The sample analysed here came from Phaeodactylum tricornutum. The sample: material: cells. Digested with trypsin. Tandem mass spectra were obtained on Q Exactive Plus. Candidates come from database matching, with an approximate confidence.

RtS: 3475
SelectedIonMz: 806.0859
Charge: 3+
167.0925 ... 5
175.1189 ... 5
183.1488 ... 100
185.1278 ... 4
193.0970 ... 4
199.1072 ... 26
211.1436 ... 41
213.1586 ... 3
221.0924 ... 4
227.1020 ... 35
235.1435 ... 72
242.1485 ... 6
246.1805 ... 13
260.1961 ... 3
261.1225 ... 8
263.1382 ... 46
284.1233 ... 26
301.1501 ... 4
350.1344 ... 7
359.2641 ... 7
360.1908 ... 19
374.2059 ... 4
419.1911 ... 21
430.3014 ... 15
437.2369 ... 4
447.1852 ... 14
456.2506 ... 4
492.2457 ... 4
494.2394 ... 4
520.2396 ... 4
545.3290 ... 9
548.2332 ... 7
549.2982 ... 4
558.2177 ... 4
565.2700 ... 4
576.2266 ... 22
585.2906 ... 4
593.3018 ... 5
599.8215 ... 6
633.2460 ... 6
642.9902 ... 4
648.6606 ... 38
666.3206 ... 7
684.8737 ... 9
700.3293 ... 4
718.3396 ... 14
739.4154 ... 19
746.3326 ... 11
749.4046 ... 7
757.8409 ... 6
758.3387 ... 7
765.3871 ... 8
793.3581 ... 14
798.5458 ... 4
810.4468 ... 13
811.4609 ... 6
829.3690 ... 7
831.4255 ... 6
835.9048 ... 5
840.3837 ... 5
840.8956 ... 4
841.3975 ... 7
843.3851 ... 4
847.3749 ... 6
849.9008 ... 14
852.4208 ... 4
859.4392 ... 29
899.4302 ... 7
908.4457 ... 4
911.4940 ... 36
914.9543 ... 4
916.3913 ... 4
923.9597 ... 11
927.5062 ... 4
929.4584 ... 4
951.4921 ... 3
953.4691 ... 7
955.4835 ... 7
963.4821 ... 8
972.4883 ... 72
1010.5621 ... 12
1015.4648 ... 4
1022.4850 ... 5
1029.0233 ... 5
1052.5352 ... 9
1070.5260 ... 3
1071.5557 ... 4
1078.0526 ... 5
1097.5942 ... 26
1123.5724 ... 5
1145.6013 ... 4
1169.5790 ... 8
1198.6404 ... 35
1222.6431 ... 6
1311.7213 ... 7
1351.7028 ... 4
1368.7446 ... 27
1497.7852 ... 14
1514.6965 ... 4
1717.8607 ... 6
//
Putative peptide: VYPLPEGYEGLTSVTAH[+57.0215]DALVK
Reliability: 90%
PTMs: carbamidomethylation on H17; Elemental formula: C110H170N26O35; Calculated monoisotopic mass: 2415.2322 Da; Precursor error: +1.5 ppm; Bonds covered: 18 of 21; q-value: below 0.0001; From protein: Protein fucoxanthin chlorophyll a/c protein (Lhcr4, B7FQE1); Position in protein: 107-128; Taxon: Phaeodactylum tricornutum; Order not fixed by the main ion series: V1-Y2, G7-Y8, V21-K22
Annotation: 183.1488 int. PL-CO | 185.1278 int. AL | 193.0970 int. GY-CO | 199.1072 int. PE-CO | 211.1436 int. PL | 213.1586 int. LV | 221.0924 int. GY | 227.1020 int. PE | 235.1435 a2 | 246.1805 y2 | 261.1225 int. YP | 263.1382 b2 | 284.1233 int. PEG | 350.1344 int. EGY | 359.2641 y3 | 360.1908 b3 | 374.2059 int. YPL | 430.3014 y4 | 437.2369 int. PLPE | 447.1852 int. PEGY | 456.2506 y8++ | 545.3290 y5 | 549.2982 y10++ | 576.2266 int. PEGYE | 599.8215 y11++ | 633.2460 int. PEGYEG | 684.8737 y13++ | 739.4154 y6 | 749.4046 y14++ | 810.4468 y7 | 859.4392 y16++ | 911.4940 y8 | 914.9543 y17-H2O++ | 923.9597 y17++ | 963.4821 y18-H2O++ | 972.4883 y18++ | 1010.5621 y9 | 1029.0233 y19++ | 1097.5942 y10 | 1198.6404 y11 | 1311.7213 y12 | 1351.7028 y13-NH3 | 1368.7446 y13 | 1497.7852 y14 | 1717.8607 y16